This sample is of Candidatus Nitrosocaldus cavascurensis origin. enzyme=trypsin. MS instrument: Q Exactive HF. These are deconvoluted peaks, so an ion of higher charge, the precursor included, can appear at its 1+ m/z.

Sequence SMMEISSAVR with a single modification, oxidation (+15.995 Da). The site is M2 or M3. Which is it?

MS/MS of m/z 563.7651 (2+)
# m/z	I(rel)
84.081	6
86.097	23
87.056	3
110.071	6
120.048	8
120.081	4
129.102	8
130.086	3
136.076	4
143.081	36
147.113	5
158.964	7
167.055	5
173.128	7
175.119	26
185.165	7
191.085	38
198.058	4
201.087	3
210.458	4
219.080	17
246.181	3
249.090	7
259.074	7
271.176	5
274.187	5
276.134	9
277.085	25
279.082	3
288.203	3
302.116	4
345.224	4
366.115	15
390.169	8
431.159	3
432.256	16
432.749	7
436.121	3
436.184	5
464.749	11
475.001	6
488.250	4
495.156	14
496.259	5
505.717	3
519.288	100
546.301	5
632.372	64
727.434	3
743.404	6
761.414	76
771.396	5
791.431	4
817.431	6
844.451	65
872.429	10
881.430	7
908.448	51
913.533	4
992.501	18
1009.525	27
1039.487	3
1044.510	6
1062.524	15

The evidence from b2 at 219.080 and y8 at 908.448 fits M3 and not M2. SMM(ox)EISSAVR, with M3 as the site.

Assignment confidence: 99%
Matched peaks: 86.097 imm L/I, 175.119 y1, 191.085 a2, 219.080 b2, 249.090 int(M(ox)E-CO), 259.074 int(M(ox)E-H2O), 274.187 y2, 277.085 int(M(ox)E), 279.082 int(MM(ox)), 302.116 b3-CH4SO, 345.224 y3, 366.115 b3, 390.169 int(M(ox)EI), 431.159 b4-CH4SO, 432.256 y4, 495.156 b4, 519.288 y5, 632.372 y6, 743.404 y7-H2O, 761.414 y7, 844.451 y8-CH4SO, 908.448 y8, 1039.487 y9